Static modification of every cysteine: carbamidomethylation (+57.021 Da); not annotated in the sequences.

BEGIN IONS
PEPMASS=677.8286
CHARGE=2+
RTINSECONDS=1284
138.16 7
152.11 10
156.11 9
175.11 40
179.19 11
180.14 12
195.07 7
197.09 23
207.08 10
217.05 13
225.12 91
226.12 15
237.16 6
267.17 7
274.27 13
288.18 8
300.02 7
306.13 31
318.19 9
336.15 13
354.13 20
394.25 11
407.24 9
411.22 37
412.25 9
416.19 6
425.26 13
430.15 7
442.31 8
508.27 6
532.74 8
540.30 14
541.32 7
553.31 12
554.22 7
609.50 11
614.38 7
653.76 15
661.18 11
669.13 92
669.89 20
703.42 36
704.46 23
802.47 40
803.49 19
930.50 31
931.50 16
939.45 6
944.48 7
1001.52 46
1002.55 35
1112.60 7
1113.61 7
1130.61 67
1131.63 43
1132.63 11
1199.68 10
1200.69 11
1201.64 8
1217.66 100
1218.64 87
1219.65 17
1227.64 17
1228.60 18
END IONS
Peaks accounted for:
* 175.11 = y1
* 197.09 = a2
* 207.08 = b2-H2O
* 225.12 = b2
* 274.27 = y2
* 336.15 = b3-H2O
* 354.13 = b3
* 394.25 = y3-NH3
* 407.24 = b4-H2O
* 411.22 = y3
* 412.25 = y3 isotope
* 425.26 = b4
* 540.30 = y4
* 553.31 = b5
* 609.50 = y10++
* 669.13 = prec-H2O++
* 703.42 = y5
* 802.47 = y6
* 803.49 = y6 isotope
* 930.50 = y7
* 931.50 = y7 isotope
* 944.48 = b8
* 1001.52 = y8
* 1002.55 = y8 isotope
* 1112.60 = y9-H2O
* 1130.61 = y9
* 1131.63 = y9 isotope
* 1199.68 = y10-H2O
* 1217.66 = y10
* 1218.64 = y10 isotope
Top candidate: HSEAQVYEHVR 99%
Elemental formula: C58H87N19O19
Monoisotopic mass: 1353.6426 Da
Mass error: +0.1 ppm
Cleavages seen: 10 of 10
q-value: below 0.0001
Source protein: Transcriptional regulatory protein (Possibly TetR-family) (MSMEI_0116, I7FCH9)
Protein positions: 127-137
Species: Mycolicibacterium smegmatis

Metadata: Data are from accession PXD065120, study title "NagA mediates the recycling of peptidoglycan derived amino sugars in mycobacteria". The sample was prepared from Mycolicibacterium smegmatis. Proteins were cut into peptides with trypsin. For these measurements the instrument was Orbitrap Fusion. Fragment m/z values are accurate only to about 0.5.